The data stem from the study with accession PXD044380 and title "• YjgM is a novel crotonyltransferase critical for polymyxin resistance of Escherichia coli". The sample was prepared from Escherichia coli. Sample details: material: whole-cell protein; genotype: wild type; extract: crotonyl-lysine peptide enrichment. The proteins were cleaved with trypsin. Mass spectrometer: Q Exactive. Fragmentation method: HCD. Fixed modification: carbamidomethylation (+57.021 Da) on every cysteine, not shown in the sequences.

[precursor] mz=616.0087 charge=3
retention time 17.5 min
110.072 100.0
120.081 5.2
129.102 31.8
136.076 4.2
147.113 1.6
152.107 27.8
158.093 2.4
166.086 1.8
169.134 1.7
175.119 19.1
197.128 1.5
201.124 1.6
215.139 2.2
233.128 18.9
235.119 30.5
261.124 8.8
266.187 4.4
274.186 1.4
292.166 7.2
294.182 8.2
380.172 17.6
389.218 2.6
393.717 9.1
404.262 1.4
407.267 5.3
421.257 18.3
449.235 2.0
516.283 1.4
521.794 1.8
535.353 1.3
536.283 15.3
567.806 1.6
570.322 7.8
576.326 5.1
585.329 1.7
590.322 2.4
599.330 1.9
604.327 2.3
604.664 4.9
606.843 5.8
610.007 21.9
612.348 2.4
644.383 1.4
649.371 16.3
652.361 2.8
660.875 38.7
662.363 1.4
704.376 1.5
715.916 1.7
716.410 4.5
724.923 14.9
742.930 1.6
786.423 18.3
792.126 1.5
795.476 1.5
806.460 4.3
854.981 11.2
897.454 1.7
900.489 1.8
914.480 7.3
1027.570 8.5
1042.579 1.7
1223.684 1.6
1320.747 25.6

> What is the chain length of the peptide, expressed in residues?
Its length is 14 residues.

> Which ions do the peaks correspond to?
175.12 is y1, 274.19 is y2, 421.26 is y3, 536.28 is y4, 649.37 is y5, 786.42 is y6, 393.72 is y6++, 914.48 is y7, 1027.57 is y8, 1223.68 is y9, 612.35 is y9++, 1320.75 is y10, 660.88 is y10++, 724.92 is y11++, 806.46 is y12++, 854.98 is y13++, 570.32 is y13+++, 235.12 is b2, 599.33 is b9++, 158.09 is y1-NH3, 897.45 is y7-NH3, 449.24 is y7-NH3++, 652.36 is y10-NH3++, 715.92 is y11-H2O++, 716.41 is y11-NH3++, 380.17 is b3-H2O, 1042.58 is b8-H2O, 521.79 is b8-H2O++, 590.32 is b9-H2O++, 704.38 is b11-H2O++, 610.01 is precursor-H2O+++, 233.13 is internal-PY-CO, 261.12 is internal-PY, 266.19 is internal-PK(cr)-CO, 292.17 is internal-YK, 294.18 is internal-PK(cr), 389.22 is internal-PYK, 407.27 is internal-PK(cr)L, 795.48 is internal-PYKPK(cr)L, 110.07 is imm. H, 120.08 is imm. F, 136.08 is imm. Y

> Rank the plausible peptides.
HPYKPK(cr)LQHIDFVR
Match probability: 99%